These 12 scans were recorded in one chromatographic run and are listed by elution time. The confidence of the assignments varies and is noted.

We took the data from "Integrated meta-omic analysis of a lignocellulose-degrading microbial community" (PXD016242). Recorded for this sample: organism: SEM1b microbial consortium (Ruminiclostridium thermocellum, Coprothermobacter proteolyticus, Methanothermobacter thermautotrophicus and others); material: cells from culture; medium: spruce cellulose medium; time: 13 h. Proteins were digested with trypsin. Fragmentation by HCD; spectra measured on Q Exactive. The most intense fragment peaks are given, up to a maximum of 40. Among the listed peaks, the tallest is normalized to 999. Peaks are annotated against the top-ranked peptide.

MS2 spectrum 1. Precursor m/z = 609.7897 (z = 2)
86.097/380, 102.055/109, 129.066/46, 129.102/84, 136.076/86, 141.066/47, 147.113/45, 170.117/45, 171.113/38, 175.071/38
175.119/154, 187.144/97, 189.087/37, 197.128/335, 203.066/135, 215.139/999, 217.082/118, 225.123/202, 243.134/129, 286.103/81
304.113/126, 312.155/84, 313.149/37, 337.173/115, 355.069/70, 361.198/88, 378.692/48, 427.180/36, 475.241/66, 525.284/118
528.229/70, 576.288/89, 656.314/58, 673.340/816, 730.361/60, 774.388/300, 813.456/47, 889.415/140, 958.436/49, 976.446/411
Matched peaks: 175.119 is y1 +R, 361.198 is y2 +W, 475.241 is y3 +N, 576.288 is y4 +T, 673.340 is y5 +P, 337.173 is y5^2, 774.388 is y6 +T, 889.415 is y7 +D, 976.446 is y8 +S, 243.134 is b2 +EL, 656.314 is y5-NH3, 378.692 is y6-H2O^2, 958.436 is y8-H2O, 225.123 is b2-H2O, 312.155 is b3-H2O, 427.180 is b4-H2O, 528.229 is b5-H2O, 102.055 is a1, 215.139 is a2, 175.071 is internal SD-CO, 189.087 is internal DT-CO, 203.066 is internal SD, 217.082 is internal DT, 286.103 is internal SDT-H2O, 304.113 is internal SDT, 313.149 is internal PTN, 86.097 is imm. L/I
Peptide call: ELSDTPTNWR
P(correct): 0.99
Mass error: -2.3 ppm
Protein's organism: Acetivibrio thermocellus
Order not fixed by the main ion series: E1-L2

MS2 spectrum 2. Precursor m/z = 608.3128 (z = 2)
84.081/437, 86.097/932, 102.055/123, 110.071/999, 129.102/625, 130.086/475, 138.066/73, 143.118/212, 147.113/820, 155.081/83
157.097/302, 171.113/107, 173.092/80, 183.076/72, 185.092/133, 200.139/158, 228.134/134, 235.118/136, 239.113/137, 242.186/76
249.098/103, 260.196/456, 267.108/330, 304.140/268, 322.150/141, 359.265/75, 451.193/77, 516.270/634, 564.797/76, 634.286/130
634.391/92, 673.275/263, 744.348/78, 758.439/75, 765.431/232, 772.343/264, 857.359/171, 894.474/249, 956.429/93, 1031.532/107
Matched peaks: 147.113 is y1 +K, 260.196 is y2 +L, 359.265 is y3 +V, 634.391 is y6 +FGA, 765.431 is y7 +M, 894.474 is y8 +E, 1031.532 is y9 +H, 516.270 is y9^2, 564.797 is y10^2 +P, 185.092 is b2 +SP, 322.150 is b3 +H, 451.193 is b4 +E, 857.359 is b8, 956.429 is b9 +V, 129.102 is y1-H2O, 130.086 is y1-NH3, 242.186 is y2-H2O, 304.140 is b3-H2O, 157.097 is a2, 143.118 is internal AV-CO, 171.113 is internal AV, 228.134 is internal GAV, 235.118 is internal PH, 239.113 is internal HE-CO, 249.098 is internal HE-H2O, 267.108 is internal HE, 84.081 is imm. K-NH3, 86.097 is imm. L/I, 102.055 is imm. E, 110.071 is imm. H
Peptide call: SPHEMFGAVLK
P(correct): 0.99
Mass error: -0.6 ppm
Protein's organism: Acetivibrio thermocellus
Order not fixed by the main ion series: F6-A8

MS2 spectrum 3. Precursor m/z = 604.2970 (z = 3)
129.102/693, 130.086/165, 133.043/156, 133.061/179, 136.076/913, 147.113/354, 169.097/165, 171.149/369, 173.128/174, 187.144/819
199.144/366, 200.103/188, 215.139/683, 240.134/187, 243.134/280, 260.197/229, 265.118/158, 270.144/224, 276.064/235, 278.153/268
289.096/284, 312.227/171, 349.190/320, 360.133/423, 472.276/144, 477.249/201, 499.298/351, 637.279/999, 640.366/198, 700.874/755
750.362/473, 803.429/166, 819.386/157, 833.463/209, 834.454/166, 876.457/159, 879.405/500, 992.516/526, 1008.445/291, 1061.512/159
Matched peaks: 147.113 is y1 +K, 278.153 is y2 +M, 349.190 is y3 +A, 477.249 is y4 +Q, 637.279 is y5 +C[Carbamidomethyl], 750.362 is y6 +I, 879.405 is y7 +E, 1008.445 is y8 +E, 243.134 is b2 +LE, 640.366 is b6, 803.429 is b7 +Y, 1061.512 is b9 +EE, 129.102 is y1-H2O, 130.086 is y1-NH3, 215.139 is a2, 169.097 is internal PA, 200.103 is internal QA, 265.118 is internal TY, 270.144 is internal PAT, 289.096 is internal C[Carbamidomethyl]Q, 360.133 is internal C[Carbamidomethyl]QA, 133.043 is imm. C(cam), 136.076 is imm. Y
Peptide call: LEKPATYEEIC[Carbamidomethyl]QAMK
P(correct): 0.99
Mass error: +2.8 ppm
Protein's organism: Thermoclostridium stercorarium
Order not fixed by the main ion series: L1-E2, K3-T6

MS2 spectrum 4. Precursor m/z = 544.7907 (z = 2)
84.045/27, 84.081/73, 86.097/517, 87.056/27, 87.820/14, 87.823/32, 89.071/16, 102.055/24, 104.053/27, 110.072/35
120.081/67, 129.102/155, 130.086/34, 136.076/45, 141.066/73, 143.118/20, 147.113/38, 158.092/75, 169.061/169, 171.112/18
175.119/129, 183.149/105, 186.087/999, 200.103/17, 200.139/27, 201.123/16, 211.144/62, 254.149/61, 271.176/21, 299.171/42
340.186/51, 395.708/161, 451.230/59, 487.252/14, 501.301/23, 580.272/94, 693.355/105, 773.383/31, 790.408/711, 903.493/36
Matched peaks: 175.119 is y1 +R, 451.230 is y3 +FE, 580.272 is y4 +E, 693.355 is y5 +L, 790.408 is y6 +P, 395.708 is y6^2, 903.493 is y7 +I, 186.087 is b2 +AN, 299.171 is b3 +I, 773.383 is y6-NH3, 169.061 is b2-NH3, 158.092 is a2, 271.176 is a3, 183.149 is internal IP-CO, 211.144 is internal IP, 340.186 is internal PLE, 487.252 is internal PLEF, 84.045 is imm. E-H2O, 86.097 is imm. L/I, 87.056 is imm. N, 102.055 is imm. E, 120.081 is imm. F
Peptide call: ANIPLEFER
P(correct): 0.99
Mass error: +0.6 ppm
Order not fixed by the main ion series: A1-N2, F7-E8

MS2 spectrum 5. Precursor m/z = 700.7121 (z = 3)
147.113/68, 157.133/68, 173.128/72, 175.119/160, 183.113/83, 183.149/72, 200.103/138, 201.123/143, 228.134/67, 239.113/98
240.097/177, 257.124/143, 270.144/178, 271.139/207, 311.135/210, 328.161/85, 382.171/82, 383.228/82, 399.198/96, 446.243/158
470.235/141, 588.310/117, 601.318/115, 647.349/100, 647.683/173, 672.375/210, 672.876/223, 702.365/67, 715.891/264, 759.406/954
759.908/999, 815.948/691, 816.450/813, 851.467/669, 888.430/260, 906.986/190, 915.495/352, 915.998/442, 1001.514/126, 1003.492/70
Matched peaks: 175.119 is y1 +R, 588.310 is y6, 446.243 is y8^2 +FR, 672.375 is y12^2, 715.891 is y13^2 +S, 759.406 is y14^2 +S, 815.948 is y15^2 +I, 851.467 is y16^2 +A, 915.495 is y17^2 +Q, 271.139 is b3 +AAQ, 399.198 is b4 +Q, 470.235 is b5 +A, 1003.492 is y9-NH3, 906.986 is y17-NH3^2, 382.171 is b4-NH3, 173.128 is internal IS-CO, 183.113 is internal IS-H2O, 200.103 is internal AQ, 201.123 is internal IS, 257.124 is internal QQ, 328.161 is internal AQQ, 672.876 is y12^2 iso1, 759.908 is y14^2 iso1, 816.450 is y15^2 iso1, 915.998 is y17^2 iso1
Peptide call: AAQQAISSPLLEFRPTGASR
P(correct): 0.90
Mass error: +1.0 ppm
Protein's organism: Coprothermobacter proteolyticus
Order not fixed by the main ion series: A1-Q3, P9-E12, F13-R14, P15-S19

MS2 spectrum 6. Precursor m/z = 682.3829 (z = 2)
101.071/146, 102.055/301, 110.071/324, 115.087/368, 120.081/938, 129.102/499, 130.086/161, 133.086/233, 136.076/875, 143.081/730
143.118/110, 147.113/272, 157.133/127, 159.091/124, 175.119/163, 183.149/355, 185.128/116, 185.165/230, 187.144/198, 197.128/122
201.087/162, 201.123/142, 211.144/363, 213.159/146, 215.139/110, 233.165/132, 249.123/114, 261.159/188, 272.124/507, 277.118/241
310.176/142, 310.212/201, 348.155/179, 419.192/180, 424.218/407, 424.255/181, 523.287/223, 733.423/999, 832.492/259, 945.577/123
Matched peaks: 147.113 is y1 +K, 310.176 is y2 +Y, 424.218 is y3 +N, 523.287 is y4 +V, 733.423 is y6 +PL, 832.492 is y7 +V, 945.577 is y8 +L, 143.081 is b2 +AA, 272.124 is b3 +E, 419.192 is b4 +F, 129.102 is y1-H2O, 130.086 is y1-NH3, 115.087 is a2, 183.149 is internal PL-CO, 185.165 is internal LV-CO, 197.128 is internal VP, 201.087 is internal AE, 211.144 is internal PL, 213.159 is internal LV, 233.165 is internal FL-CO, 249.123 is internal EF-CO, 261.159 is internal FL, 277.118 is internal EF, 310.212 is internal LVP, 348.155 is internal AEF, 424.255 is internal PLVN, 102.055 is imm. E, 120.081 is imm. F, 136.076 is imm. Y
Peptide call: AAEFLVPLVNYK
P(correct): 0.99
Mass error: -2.6 ppm
Protein's organism: Acetivibrio thermocellus
Order not fixed by the main ion series: P7-L8

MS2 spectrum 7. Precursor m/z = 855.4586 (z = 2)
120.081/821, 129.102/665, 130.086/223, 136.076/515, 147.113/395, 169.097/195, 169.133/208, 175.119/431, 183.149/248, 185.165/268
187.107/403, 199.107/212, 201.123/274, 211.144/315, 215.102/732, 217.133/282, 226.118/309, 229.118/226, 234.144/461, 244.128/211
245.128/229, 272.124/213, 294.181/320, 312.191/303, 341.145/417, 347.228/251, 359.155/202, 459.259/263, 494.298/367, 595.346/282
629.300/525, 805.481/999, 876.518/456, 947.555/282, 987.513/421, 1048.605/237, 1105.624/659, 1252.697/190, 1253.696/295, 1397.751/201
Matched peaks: 147.113 is y1 +K, 234.144 is y2 +S, 347.228 is y3 +I, 494.298 is y4 +F, 595.346 is y5 +T, 805.481 is y7 +PL, 876.518 is y8 +A, 947.555 is y9 +A, 1048.605 is y10 +T, 1105.624 is y11 +G, 1252.697 is y12 +F, 215.102 is b2 +VD, 129.102 is y1-H2O, 130.086 is y1-NH3, 187.107 is a2, 169.097 is internal AP, 183.149 is internal PL-CO, 201.123 is internal IS, 211.144 is internal PL, 226.118 is internal VGS-H2O, 244.128 is internal VGS, 272.124 is internal DVG, 294.181 is internal PLT-H2O, 312.191 is internal PLT, 359.155 is internal DVGS, 459.259 is internal PLTF, 120.081 is imm. F
Peptide call: VDVGSFGTAAPLTFISK
P(correct): 0.99
Mass error: -0.5 ppm
Protein's organism: Acetivibrio thermocellus
Order not fixed by the main ion series: V1-D2, V3-S5, P11-L12

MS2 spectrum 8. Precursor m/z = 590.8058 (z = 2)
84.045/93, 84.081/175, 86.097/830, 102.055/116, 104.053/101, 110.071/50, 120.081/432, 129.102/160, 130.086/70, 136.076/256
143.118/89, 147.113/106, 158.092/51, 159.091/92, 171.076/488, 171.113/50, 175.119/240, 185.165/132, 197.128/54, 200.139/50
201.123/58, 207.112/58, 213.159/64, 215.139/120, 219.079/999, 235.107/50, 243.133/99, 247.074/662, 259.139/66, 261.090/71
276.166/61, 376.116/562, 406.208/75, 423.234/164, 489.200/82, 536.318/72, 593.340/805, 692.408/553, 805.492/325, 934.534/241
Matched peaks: 175.119 is y1 +R, 276.166 is y2 +T, 423.234 is y3 +F, 536.318 is y4 +I, 593.340 is y5 +G, 692.408 is y6 +V, 805.492 is y7 +L, 934.534 is y8 +E, 247.074 is b2 +DM, 376.116 is b3 +E, 489.200 is b4 +L, 158.092 is y1-NH3, 259.139 is y2-NH3, 406.208 is y3-NH3, 219.079 is a2, 143.118 is internal GI-CO, 171.113 is internal GI, 185.165 is internal LV-CO, 213.159 is internal LV, 215.139 is internal EL-CO, 243.133 is internal EL, 261.090 is internal ME, 84.045 is imm. E-H2O, 86.097 is imm. L/I, 102.055 is imm. E, 104.053 is imm. M, 120.081 is imm. F
Peptide call: DMELVGIFTR
P(correct): 0.99
Mass error: +1.1 ppm
Protein's organism: Acetivibrio thermocellus
Order not fixed by the main ion series: D1-M2

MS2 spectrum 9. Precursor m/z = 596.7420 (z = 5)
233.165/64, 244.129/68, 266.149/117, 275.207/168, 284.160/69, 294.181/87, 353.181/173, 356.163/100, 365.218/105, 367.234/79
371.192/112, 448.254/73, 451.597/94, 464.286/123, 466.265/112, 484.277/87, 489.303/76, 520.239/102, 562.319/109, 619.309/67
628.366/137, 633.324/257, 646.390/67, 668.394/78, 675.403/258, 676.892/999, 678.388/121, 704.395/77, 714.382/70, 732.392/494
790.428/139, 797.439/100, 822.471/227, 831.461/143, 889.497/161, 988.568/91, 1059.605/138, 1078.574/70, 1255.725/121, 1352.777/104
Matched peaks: 275.207 is y2 +KK, 489.303 is y4 +VD, 675.403 is y6 +SV, 790.428 is y7 +D, 889.497 is y8 +V, 988.568 is y9 +V, 1059.605 is y10 +A, 1255.725 is y12 +PV, 628.366 is y12^2, 1352.777 is y13 +P, 676.892 is y13^2, 451.597 is y13^3, 244.129 is b2 +DK, 520.239 is b4 +FE, 633.324 is b5 +I, 732.392 is b6 +V, 831.461 is b7 +V, 714.382 is b6-H2O, 704.395 is a6, 266.149 is internal VPS-H2O, 284.160 is internal VPS, 294.181 is internal PPV, 365.218 is internal PPVA, 367.234 is internal PVAV, 371.192 is internal PSVS, 464.286 is internal PPVAV, 484.277 is internal PSVSI
Peptide call: DKFEIVVPSVSILAEPPVAVVDSVVDKK
P(correct): 0.99
Mass error: +5.2 ppm
Protein's organism: Acetivibrio thermocellus
Order not fixed by the main ion series: D1-K2, F3-E4, P8-E15, P17-V18, S23-V24, V25-D26

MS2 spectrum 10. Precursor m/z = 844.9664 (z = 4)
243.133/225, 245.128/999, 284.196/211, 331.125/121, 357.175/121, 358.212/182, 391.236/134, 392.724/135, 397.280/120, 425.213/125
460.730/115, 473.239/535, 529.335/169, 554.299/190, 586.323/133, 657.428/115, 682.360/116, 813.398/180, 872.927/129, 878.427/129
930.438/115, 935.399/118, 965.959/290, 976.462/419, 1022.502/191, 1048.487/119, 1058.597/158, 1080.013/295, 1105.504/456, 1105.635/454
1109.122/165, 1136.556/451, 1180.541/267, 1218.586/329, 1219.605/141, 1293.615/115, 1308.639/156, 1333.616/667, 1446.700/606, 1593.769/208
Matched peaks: 529.335 is y5, 657.428 is y6 +K, 1105.635 is y10, 243.133 is b2 +IE
Peptide call: IEAGTFMVAAAVTGGDVIIENIVPDHVKPITAK
P(correct): 0.60
Lower-ranked matches: something else [0.40]

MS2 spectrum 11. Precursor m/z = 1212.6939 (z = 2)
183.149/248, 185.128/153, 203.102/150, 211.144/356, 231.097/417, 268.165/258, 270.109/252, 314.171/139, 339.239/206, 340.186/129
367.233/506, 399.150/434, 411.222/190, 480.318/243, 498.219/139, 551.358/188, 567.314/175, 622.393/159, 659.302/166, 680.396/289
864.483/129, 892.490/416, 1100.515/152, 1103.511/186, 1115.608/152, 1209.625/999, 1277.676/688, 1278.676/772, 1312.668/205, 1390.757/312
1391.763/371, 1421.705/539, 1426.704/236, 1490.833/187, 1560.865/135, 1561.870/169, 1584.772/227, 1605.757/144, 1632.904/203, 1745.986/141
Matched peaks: 864.483 is y8, 1277.676 is y12, 1390.757 is y13 +I, 1560.865 is y15 +AV, 185.128 is b2 +IA, 314.171 is b3 +E, 411.222 is b4 +P, 680.396 is b7 +LGV, 1278.676 is y12 iso1, 1391.763 is y13 iso1, 1561.870 is y15 iso1
Peptide call: IAEPLGVIAAVIPTTNPTSTAIFK
P(correct): 0.90
Mass error: +2.3 ppm
Protein's organism: Acetivibrio thermocellus
Order not fixed by the main ion series: I1-A2, L5-V7, I8-A9, A10-V11, P13-N16, P17-K24

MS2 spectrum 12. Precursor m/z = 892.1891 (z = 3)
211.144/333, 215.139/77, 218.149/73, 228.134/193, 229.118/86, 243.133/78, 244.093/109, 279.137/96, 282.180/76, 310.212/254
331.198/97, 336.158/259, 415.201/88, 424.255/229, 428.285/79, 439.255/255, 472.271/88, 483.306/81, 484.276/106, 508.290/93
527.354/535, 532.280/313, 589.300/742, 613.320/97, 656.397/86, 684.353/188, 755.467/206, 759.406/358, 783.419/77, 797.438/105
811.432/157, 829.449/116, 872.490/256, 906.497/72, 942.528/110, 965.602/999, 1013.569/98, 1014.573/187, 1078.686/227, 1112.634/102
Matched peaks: 218.149 is y2 +AK, 527.354 is y5 +PLV, 656.397 is y6 +E, 755.467 is y7 +V, 965.602 is y9 +PI, 483.306 is y9^2, 1078.686 is y10 +L, 415.201 is b4, 829.449 is b8, 942.528 is b9 +L, 1013.569 is b10 +A, 1112.634 is b11 +V, 811.432 is b8-H2O, 228.134 is internal AVG, 310.212 is internal PIV, 439.255 is internal PIVE
Peptide call: GPM[Oxidation]LSTLILAVGAENILPIVEPLVAK
P(correct): 0.90
Mass error: +2.4 ppm
Protein's organism: Acetivibrio thermocellus
Order not fixed by the main ion series: G1-L4, S5-I8, G12-I16, P18-I19, P22-V24, A25-K26